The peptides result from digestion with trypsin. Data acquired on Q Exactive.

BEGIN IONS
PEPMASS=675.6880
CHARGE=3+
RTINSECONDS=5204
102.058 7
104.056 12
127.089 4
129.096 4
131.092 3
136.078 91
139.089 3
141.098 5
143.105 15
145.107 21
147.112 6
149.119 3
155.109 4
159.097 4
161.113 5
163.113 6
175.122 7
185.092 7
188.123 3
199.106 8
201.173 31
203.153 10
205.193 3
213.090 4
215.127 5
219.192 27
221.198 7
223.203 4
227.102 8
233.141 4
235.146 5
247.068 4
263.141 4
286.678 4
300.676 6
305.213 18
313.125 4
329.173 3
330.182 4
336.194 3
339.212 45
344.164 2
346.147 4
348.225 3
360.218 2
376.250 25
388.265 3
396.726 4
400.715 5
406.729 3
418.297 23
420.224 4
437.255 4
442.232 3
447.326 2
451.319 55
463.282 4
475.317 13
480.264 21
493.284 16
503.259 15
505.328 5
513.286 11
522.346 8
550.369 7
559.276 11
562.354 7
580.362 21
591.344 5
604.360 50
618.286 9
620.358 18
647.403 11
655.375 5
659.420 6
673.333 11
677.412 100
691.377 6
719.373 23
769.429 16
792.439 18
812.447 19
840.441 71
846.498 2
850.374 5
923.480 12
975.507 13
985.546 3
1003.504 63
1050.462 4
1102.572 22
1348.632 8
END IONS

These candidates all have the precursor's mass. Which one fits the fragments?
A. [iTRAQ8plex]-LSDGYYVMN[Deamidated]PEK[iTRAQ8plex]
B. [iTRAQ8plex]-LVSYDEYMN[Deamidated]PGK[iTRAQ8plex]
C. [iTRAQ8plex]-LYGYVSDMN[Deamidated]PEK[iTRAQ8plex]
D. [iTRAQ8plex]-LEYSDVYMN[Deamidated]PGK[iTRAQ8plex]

A, [iTRAQ8plex]-LSDGYYVMN[Deamidated]PEK[iTRAQ8plex].

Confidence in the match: 0.99
Fragment matches: 136.078 [imm. Y]; 199.106 [internal-PE-CO]; 227.102 [internal-PE]; 235.146 [internal-YV-CO]; 263.141 [internal-YV]; 305.213 [whole tag]; 339.212 [y3 2+]; 396.726 [y4 2+]; 418.297 [b1]; 451.319 [y1]; 503.259 [y6-NH3 2+]; 505.328 [b2]; 562.354 [y2-H2O]; 580.362 [y2]; 620.358 [b3]; 677.412 [y3]; 792.439 [y4]; 812.447 [a5]; 840.441 [b5]; 923.480 [y5]; 975.507 [a6]; 1003.504 [b6]; 1102.572 [b7]; 1348.632 [b9]